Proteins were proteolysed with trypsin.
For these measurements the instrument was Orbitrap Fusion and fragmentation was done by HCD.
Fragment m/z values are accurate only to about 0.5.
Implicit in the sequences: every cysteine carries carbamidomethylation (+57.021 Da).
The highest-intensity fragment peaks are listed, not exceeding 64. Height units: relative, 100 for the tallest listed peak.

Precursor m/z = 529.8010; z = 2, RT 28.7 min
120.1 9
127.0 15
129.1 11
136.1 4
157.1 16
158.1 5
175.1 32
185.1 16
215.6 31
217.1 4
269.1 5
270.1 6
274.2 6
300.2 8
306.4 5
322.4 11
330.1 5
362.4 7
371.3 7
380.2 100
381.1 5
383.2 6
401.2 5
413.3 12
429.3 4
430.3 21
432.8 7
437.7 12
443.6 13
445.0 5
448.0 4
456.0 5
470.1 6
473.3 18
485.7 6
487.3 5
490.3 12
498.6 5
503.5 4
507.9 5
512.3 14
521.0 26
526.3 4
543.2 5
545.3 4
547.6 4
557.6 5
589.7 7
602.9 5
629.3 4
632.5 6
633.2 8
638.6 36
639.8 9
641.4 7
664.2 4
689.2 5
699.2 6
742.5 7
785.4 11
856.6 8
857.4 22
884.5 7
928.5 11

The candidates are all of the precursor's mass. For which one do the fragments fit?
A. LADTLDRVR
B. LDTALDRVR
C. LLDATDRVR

Choice A, LADTLDRVR.

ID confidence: confident, 99%
Explained peaks: {"380.2": "y6++", "175.1": "y1", "521.0": "p-H2O++", "857.4": "y7-NH3", "430.3": "y3", "473.3": "y8++", "185.1": "b2", "157.1": "a2 or y1-H2O", "437.7": "y7++", "413.3": "y3-NH3", "928.5": "y8-NH3", "785.4": "b7", "300.2": "b3", "641.4": "y5-NH3", "742.5": "y6-NH3", "884.5": "b8", "383.2": "b4-H2O", "274.2": "y2", "401.2": "b4", "629.3": "b6", "545.3": "y4"}